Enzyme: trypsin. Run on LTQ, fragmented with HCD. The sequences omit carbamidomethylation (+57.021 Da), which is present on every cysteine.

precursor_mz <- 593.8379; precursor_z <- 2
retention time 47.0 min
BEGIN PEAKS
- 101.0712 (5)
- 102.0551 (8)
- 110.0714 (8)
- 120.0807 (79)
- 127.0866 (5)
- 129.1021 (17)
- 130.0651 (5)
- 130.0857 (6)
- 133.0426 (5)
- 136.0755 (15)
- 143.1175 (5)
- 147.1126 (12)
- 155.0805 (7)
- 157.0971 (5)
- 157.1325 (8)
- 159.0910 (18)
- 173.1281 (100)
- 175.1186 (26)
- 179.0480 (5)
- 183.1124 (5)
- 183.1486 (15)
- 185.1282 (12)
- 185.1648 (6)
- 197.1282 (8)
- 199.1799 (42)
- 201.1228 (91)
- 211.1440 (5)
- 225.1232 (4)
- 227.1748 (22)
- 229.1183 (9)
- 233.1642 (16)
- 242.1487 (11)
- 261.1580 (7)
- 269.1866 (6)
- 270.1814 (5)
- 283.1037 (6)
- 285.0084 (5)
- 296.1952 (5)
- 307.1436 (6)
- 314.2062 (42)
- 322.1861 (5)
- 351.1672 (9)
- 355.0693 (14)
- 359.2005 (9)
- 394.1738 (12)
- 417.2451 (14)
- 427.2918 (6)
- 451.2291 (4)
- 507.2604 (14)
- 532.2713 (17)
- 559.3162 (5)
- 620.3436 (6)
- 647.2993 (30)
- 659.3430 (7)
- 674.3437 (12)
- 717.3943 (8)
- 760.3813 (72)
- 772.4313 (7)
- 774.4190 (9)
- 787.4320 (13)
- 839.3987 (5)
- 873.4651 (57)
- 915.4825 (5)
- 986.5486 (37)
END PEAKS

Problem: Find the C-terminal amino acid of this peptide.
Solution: Arginine (R).

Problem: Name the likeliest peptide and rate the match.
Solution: SIIILDDIER (99%)

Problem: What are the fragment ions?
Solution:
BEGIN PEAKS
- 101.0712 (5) [unassigned]
- 102.0551 (8) [imm. E]
- 110.0714 (8) [unassigned]
- 120.0807 (79) [unassigned]
- 127.0866 (5) [unassigned]
- 129.1021 (17) [unassigned]
- 130.0651 (5) [unassigned]
- 130.0857 (6) [unassigned]
- 133.0426 (5) [unassigned]
- 136.0755 (15) [unassigned]
- 143.1175 (5) [unassigned]
- 147.1126 (12) [unassigned]
- 155.0805 (7) [unassigned]
- 157.0971 (5) [unassigned]
- 157.1325 (8) [unassigned]
- 159.0910 (18) [unassigned]
- 173.1281 (100) [a2]
- 175.1186 (26) [y1]
- 179.0480 (5) [unassigned]
- 183.1124 (5) [b2-H2O]
- 183.1486 (15) [unassigned]
- 185.1282 (12) [unassigned]
- 185.1648 (6) [unassigned]
- 197.1282 (8) [unassigned]
- 199.1799 (42) [internal II-CO]
- 201.1228 (91) [b2]
- 211.1440 (5) [unassigned]
- 225.1232 (4) [unassigned]
- 227.1748 (22) [internal II]
- 229.1183 (9) [internal LD]
- 233.1642 (16) [unassigned]
- 242.1487 (11) [unassigned]
- 261.1580 (7) [unassigned]
- 269.1866 (6) [unassigned]
- 270.1814 (5) [unassigned]
- 283.1037 (6) [unassigned]
- 285.0084 (5) [unassigned]
- 296.1952 (5) [b3-H2O]
- 307.1436 (6) [unassigned]
- 314.2062 (42) [b3]
- 322.1861 (5) [unassigned]
- 351.1672 (9) [unassigned]
- 355.0693 (14) [unassigned]
- 359.2005 (9) [unassigned]
- 394.1738 (12) [unassigned]
- 417.2451 (14) [y3]
- 427.2918 (6) [b4]
- 451.2291 (4) [unassigned]
- 507.2604 (14) [unassigned]
- 532.2713 (17) [y4]
- 559.3162 (5) [unassigned]
- 620.3436 (6) [unassigned]
- 647.2993 (30) [y5]
- 659.3430 (7) [unassigned]
- 674.3437 (12) [unassigned]
- 717.3943 (8) [unassigned]
- 760.3813 (72) [y6]
- 772.4313 (7) [unassigned]
- 774.4190 (9) [unassigned]
- 787.4320 (13) [unassigned]
- 839.3987 (5) [unassigned]
- 873.4651 (57) [y7]
- 915.4825 (5) [unassigned]
- 986.5486 (37) [y8]
END PEAKS